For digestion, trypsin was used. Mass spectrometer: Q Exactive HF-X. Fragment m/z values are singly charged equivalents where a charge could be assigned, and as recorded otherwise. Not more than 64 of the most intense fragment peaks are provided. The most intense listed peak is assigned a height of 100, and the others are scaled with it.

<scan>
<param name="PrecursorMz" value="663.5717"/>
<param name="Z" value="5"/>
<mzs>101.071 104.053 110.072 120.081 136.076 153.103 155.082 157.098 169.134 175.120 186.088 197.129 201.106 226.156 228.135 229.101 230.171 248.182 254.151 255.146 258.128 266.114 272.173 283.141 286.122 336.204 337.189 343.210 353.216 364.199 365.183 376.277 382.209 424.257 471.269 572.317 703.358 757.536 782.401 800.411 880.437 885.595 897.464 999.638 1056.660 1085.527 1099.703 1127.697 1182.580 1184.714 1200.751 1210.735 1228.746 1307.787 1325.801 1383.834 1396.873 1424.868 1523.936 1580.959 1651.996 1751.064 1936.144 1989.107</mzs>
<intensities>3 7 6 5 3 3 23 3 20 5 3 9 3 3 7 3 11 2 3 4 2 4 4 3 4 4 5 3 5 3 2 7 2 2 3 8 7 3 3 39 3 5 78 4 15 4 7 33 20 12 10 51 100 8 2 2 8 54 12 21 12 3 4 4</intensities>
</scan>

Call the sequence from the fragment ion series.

Precursor record: m/z 663.5717 | charge 5+ | neutral mass 3312.822 Da.

Series: y; read from: C-terminus; start: water plus a proton (19.018):
y1 175.120: +156.102 = R
y2 272.173: +97.053 = P
y3 343.210: +71.037 = A
y4 471.269: +128.059 = Q
y5 572.317: +101.048 = T
y6 703.358: +131.041 = M
y7 800.411: +97.053 = P
y8 897.464: +97.053 = P
y10 1085.527: +188.063 = a gap that could be G + M, or S + T
y11 1182.580: +97.053 = P
Between the last y ion and the whole peptide (MH+): 2131.25 = a stretch that the mass alone does not identify

Reading the b ions from the N-terminus, with a proton (1.007) as the start:
b 757.536: +756.529 = a stretch that the mass alone does not identify
b 885.595: +128.059 = Q
b 999.638: +114.043 = perhaps N, or G + G
b 1056.660: +57.022 = G
b 1127.697: +71.037 = A
b 1228.746: +101.049 = T
b 1325.801: +97.055 = P
b 1424.868: +99.067 = V
b 1523.936: +99.068 = V
b 1580.959: +57.023 = G
b 1651.996: +71.037 = A
b 1751.064: +99.068 = V
b 1936.144: +185.080 = a gap that could be A + N, or G + Q

The complement of y 1182.580 lies 196.11 from b 1936.144: a gap that could be P + V

Reading, N- to C-terminus: [756.529 Da]Q[114.043 Da]GATPVVGAV[185.080 Da][196.11 Da]P[188.063 Da]PPMTQAPR (unresolved stretches are given as masses).

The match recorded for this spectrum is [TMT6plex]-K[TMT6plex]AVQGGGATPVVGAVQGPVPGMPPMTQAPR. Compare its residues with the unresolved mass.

Gap 756.529 -> [TMT6plex]-K[TMT6plex]AV (756.526)
Gap 114.043 -> GG (114.043)
Gap 185.080 -> QG (185.080)
Gap 196.11 -> PV (196.121)
Gap 188.063 -> GM (188.062)
Total: 3312.820 Da calculated, 3312.822 Da from the precursor.

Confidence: 0.99
Ion assignments: 101.071 is Imm-Q; 104.053 is Imm-M; 155.082 is GP internal; 157.098 is VG internal; 169.134 is PV-CO internal; 175.120 is y1; 186.088 is QG internal; 197.129 is PV internal; 201.106 is MP-CO internal; 228.135 is VQ internal; 229.101 is MP internal; 230.171 is intact tag; 254.151 is GPV internal; 255.146 is y2-NH3; 272.173 is y2; 283.141 is QGP internal; 286.122 is PGM internal; 343.210 is y3; 382.209 is VQGP internal; 424.257 is PVVGA internal; 471.269 is y4; 572.317 is y5; 703.358 is y6; 757.536 is b3; 782.401 is y15 2+; 800.411 is y7; 880.437 is y8-NH3; 885.595 is b4; 897.464 is y8; 999.638 is b6; 1056.660 is b7; 1085.527 is y10; 1099.703 is a8; 1127.697 is b8; 1182.580 is y11; 1200.751 is a9; 1210.735 is b9-H2O; 1228.746 is b9; 1307.787 is b10-H2O; 1325.801 is b10; 1396.873 is a11; 1424.868 is b11; 1523.936 is b12; 1580.959 is b13; 1651.996 is b14; 1751.064 is b15; 1936.144 is b17